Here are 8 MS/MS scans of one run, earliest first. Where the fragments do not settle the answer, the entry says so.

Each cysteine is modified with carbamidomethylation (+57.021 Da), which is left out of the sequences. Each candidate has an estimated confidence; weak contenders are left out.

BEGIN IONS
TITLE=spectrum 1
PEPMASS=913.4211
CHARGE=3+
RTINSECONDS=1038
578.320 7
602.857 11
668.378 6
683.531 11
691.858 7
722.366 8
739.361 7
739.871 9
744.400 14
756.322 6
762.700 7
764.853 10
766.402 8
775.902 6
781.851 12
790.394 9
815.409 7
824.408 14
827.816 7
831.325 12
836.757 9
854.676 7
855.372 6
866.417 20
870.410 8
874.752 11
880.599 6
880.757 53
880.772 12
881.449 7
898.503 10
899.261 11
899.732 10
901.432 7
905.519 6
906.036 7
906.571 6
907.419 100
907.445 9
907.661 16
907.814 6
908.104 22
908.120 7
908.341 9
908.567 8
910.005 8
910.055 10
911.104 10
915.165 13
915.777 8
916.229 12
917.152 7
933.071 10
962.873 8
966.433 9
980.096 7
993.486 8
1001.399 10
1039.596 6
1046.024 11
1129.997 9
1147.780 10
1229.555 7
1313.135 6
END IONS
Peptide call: ERPVQS[Phospho]LKTSRDTS[Phospho]PSSGSAVSSSK - long shot; else ERPVQSLKTS[Phospho]RDTS[Phospho]PSSGSAVSSSK - long shot; else ERPVQSLKT[Phospho]SRDTS[Phospho]PSSGSAVSSSK - long shot
Too few site-determining ions to place the modification firmly.
Labelled peaks under the best match:
  578.320 y6
  722.366 y8
  993.486 y11
  870.410 y24^3
  739.361 b12^2
  824.408 b14-H3PO4^2
  880.757 prec-H3PO4^3
  907.419 prec-H2O^3

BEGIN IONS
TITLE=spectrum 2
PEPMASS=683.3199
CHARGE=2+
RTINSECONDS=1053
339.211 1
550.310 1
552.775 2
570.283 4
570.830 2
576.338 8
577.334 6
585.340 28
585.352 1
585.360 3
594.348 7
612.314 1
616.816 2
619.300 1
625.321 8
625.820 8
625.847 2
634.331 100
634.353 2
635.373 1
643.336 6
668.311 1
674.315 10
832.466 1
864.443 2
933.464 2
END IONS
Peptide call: RLS[Phospho]SLRAS[Phospho]TSK - long shot; else RLS[Phospho]S[Phospho]LRASTSK - long shot; else RLS[Phospho]SLRASTS[Phospho]K - long shot; else RLSS[Phospho]LRAS[Phospho]TSK - long shot
Too few site-determining ions to place the modification firmly.
Labelled peaks under the best match:
  864.443 b7
  339.211 b3-H3PO4
  619.300 b5-H2O
  933.464 b8-H3PO4
  634.331 prec-H3PO4^2
  674.315 prec-H2O^2

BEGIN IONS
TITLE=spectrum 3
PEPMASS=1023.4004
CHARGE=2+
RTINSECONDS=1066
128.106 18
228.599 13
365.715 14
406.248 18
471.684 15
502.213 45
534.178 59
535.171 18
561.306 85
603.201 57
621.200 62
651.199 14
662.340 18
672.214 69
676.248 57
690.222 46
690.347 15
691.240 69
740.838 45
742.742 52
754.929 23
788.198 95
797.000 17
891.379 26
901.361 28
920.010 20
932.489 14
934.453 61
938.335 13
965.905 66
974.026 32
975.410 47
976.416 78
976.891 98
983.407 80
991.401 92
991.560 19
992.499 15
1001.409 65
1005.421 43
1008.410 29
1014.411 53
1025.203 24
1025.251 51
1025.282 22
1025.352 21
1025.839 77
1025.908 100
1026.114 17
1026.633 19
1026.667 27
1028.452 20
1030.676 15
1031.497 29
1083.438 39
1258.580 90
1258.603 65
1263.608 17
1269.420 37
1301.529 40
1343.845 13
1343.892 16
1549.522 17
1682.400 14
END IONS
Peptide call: M[Oxidation]PCESS[Phospho]PPESADTPTSTR - likely; else M[Oxidation]PCES[Phospho]SPPESADTPTSTR - long shot
Too few site-determining ions to place the modification firmly.
Source protein: Proliferation marker protein Ki-67 (MKI67, P46013); Residues: 1371-1388
Labelled peaks under the best match:
  561.306 y5
  662.340 y6
  1258.580 y12
  901.361 y16^2
  534.178 b4
  621.200 b5
  788.198 b6
  1269.420 b11
  603.201 b5-H2O
  690.222 b6-H3PO4
  991.401 prec-CH4SO^2

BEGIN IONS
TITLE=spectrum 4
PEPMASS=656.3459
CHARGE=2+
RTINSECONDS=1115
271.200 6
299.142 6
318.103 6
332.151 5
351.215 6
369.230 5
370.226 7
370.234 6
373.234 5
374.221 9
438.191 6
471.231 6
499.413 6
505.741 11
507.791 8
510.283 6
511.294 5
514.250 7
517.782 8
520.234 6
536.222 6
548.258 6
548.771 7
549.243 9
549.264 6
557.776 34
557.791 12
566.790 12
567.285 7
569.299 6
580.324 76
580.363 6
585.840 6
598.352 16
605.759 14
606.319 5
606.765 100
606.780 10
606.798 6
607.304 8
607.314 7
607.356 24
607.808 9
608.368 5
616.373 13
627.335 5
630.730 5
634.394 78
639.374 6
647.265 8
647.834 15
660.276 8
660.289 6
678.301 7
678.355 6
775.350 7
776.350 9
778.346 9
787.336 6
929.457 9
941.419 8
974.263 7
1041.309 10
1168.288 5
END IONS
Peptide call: RAAPT[Phospho]TPPPPVK - long shot; else RAAPTT[Phospho]PPPPVK - long shot
Too few site-determining ions to place the modification firmly.
Labelled peaks under the best match:
  634.394 y6
  678.301 b6
  775.350 b7
  569.299 y11-H2O^2
  580.324 b6-H3PO4
  660.289 b6-H2O
  607.356 prec-H3PO4^2
  647.834 prec-NH3^2

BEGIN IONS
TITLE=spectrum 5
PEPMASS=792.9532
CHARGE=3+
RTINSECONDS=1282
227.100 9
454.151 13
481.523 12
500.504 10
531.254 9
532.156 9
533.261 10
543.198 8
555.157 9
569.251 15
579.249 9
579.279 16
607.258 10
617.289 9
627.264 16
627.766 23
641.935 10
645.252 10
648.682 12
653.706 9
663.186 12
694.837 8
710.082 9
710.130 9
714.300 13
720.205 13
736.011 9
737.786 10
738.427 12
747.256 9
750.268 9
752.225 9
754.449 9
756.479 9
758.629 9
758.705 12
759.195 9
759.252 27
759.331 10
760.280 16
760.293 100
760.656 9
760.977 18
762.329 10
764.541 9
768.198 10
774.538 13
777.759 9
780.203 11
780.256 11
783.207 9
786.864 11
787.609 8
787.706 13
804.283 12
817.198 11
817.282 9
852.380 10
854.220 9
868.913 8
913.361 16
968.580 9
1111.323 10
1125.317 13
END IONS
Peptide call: HSCS[Phospho]PMGDGDPEAMEES[Phospho]PRK - toss-up; else HS[Phospho]CSPMGDGDPEAMEES[Phospho]PRK - long shot
Too few site-determining ions to place the modification firmly.
Labelled peaks under the best match:
  627.264 y10^2
  913.361 y16^2
  454.151 b4-H3PO4
  760.293 prec-H3PO4^3
  627.766 y10^2+i

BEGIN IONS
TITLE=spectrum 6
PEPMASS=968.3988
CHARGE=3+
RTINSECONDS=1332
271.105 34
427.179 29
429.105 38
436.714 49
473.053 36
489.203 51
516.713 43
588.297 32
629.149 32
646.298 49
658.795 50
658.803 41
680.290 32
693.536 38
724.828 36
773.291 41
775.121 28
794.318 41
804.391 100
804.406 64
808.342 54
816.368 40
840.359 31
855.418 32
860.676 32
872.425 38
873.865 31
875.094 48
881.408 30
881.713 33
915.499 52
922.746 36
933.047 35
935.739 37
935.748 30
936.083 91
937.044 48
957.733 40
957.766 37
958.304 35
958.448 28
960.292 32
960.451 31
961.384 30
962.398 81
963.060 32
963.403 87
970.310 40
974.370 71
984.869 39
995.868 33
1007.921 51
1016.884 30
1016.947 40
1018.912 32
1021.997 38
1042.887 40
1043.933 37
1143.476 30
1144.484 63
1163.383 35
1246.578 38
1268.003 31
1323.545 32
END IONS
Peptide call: MEIDESNAGS[Phospho]SKEEAGETSPADESGAPK - long shot; else MEIDESNAGSS[Phospho]KEEAGETSPADESGAPK - long shot; else MEIDES[Phospho]NAGSSKEEAGETSPADESGAPK - long shot; else MEIDESNAGSSKEEAGET[Phospho]SPADESGAPK - long shot
Too few site-determining ions to place the modification firmly.
Source protein: Zinc fingers and homeoboxes protein 1 (ZHX1, Q9UKY1); Residues: 630-657
Labelled peaks under the best match:
  588.297 y6
  958.448 y10
  658.803 y14^2
  1143.476 y23^2
  489.203 b4
  1016.884 b19^2
  873.865 b17-H3PO4^2
  935.739 prec-H3PO4^3
  962.398 prec-H2O^3

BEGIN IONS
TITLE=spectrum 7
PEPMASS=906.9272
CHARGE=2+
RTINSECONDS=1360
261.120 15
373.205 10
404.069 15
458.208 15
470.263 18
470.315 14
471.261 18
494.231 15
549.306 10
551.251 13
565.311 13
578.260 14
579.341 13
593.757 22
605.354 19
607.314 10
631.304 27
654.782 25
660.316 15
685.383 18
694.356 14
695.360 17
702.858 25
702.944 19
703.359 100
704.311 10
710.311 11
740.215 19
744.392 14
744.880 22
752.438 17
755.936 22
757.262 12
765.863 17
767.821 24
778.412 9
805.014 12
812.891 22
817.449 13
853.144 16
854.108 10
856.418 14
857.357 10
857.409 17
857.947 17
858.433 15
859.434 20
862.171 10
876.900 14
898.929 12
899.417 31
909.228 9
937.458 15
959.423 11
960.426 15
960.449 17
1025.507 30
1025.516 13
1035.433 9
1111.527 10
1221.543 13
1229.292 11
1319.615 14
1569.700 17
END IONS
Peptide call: TSSAFVGKT[Phospho]PEASPEPK - very likely
PTMs: phosphorylation on T9; Explained intensity: 17%; Backbone bonds with an ion: 8 of 16; Source protein: 26S proteasome non-ATPase regulatory subunit 1 (PSMD1, Q99460); Residues: 303-319; Residues the ladder does not order: S3-F5, V6-K8, P10-S13, P16-K17
Labelled peaks:
  373.205 y3
  470.263 y4
  1035.433 y9
  1319.615 y12
  660.316 y12^2
  812.891 y15^2
  856.418 y16^2
  494.231 b5
  778.412 b8
  959.423 b9
  1569.700 b15
  937.458 y9-H3PO4
  857.947 prec-H3PO4^2

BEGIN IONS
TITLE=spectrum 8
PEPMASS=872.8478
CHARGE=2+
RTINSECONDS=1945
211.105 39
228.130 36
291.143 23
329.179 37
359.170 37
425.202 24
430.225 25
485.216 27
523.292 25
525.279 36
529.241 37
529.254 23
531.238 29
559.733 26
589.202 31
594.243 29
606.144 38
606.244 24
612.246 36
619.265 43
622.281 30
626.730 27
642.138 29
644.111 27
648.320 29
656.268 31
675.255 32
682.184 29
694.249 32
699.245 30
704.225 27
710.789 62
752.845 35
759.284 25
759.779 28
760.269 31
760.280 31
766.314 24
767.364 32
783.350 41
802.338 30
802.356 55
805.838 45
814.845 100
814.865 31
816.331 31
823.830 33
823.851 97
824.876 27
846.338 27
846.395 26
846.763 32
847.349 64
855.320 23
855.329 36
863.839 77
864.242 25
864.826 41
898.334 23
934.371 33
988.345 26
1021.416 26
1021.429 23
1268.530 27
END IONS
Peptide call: VQMTS[Phospho]PSSTGS[Phospho]PMFK - likely; else VQMT[Phospho]SPSSTGS[Phospho]PMFK - long shot
Too few site-determining ions to place the modification firmly.
Source protein: Nuclear pore complex protein Nup153 (NUP153, P49790); Residues: 512-526
Labelled peaks under the best match:
  847.349 y7
  934.371 y8
  1021.416 y9
  559.733 y10^2
  759.284 y13^2
  228.130 b2
  359.170 b3
  898.334 b8
  648.320 y6-H3PO4
  594.243 y11-H3PO4^2
  211.105 b2-NH3
  529.241 b5-H3PO4
  823.851 prec-H3PO4^2
  863.839 prec-H2O^2
  759.779 y13^2+i
  760.280 y13^2+2i

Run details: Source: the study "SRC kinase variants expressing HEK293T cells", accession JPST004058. Source species: Homo sapiens. Sample conditions: strain: HEK293T; material: cell lysate; extract: TiO2 phosphopeptide enrichment. Proteolysis: trypsin.